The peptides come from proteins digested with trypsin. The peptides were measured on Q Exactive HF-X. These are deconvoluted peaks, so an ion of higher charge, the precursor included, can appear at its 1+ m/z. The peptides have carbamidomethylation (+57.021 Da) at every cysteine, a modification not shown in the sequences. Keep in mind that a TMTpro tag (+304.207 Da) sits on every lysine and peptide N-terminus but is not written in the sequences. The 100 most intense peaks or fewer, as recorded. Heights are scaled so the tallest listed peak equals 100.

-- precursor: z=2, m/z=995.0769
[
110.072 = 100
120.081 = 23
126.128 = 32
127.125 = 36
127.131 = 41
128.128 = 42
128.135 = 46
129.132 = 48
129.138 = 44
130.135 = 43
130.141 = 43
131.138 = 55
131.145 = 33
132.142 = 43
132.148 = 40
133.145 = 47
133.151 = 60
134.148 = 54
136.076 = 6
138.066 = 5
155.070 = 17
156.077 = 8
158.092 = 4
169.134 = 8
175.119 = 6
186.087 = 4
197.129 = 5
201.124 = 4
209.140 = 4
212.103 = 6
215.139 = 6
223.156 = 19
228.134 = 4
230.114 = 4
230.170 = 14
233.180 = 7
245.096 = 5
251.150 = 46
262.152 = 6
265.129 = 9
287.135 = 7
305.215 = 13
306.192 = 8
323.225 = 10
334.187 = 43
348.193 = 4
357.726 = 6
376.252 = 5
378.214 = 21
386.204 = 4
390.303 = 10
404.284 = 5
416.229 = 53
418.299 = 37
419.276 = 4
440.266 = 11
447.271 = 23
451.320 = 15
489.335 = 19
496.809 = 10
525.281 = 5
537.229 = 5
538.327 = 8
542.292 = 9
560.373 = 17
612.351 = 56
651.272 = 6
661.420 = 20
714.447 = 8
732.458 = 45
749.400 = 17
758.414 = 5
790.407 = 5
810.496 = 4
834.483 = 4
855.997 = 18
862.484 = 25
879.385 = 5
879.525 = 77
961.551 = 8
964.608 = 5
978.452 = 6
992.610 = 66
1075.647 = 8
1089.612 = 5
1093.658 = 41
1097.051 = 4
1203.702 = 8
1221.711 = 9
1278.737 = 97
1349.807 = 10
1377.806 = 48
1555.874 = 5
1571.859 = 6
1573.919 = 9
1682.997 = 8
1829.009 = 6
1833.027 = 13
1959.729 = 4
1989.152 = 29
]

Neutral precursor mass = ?
Taking the proton mass 1.00728 off the m/z and then multiplying by 2 gives 1988.139 Da.

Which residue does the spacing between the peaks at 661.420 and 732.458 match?
With a residue mass of 71.037, alanine (A) matches the gap of 71.038.

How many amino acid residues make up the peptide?
Residue count: 16.

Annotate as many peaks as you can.
110.07 imm(H)
1278.74 b10
879.53 b6
992.61 b7
133.15 tag reporter
612.35 y5
131.14 tag reporter
134.15 tag reporter
416.23 y3
1377.81 b11
129.13 tag reporter
133.15 tag reporter
251.15 internal HL
128.14 tag reporter
732.46 b5
129.14 tag reporter
130.14 tag reporter
130.14 tag reporter
334.19 internal PVH
132.14 tag reporter
128.13 tag reporter
1093.66 b8
127.13 tag reporter
132.15 tag reporter
418.30 b1
127.13 tag reporter
131.15 tag reporter
126.13 tag reporter
1989.15 precursor
447.27 internal PVHL
120.08 imm(F)
661.42 b4
489.34 b2
223.16 internal HL-CO
856.00 b14^2
560.37 b3
305.22 whole tag
1349.81 a11
390.30 a1
1221.71 b9
1573.92 b13
714.45 b5-H2O
169.13 internal VP-CO
1075.65 b8-H2O
1203.70 b9-H2O
287.14 internal TQG
215.14 internal IT
1571.86 y15
212.10 internal TQ-H2O
964.61 a7
197.13 internal VP
386.20 internal TQGV
230.11 internal TQ
186.09 internal QG
158.09 internal QG-CO

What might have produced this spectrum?
LAATAFITQGVPVHLF (99%)

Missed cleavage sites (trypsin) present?
None.

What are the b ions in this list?
b1, b2, b3, b4, b5, b6, b7, b8, b9, b10, b11, b13 and b14.

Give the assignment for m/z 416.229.
That's y3 at m/z 416.229, in other words the last 3 residues (HLF), charge 1+.

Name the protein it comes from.
Phosphoglucomutase-2 (PGM2, A0A9F3VZ72), residues 69 to 84.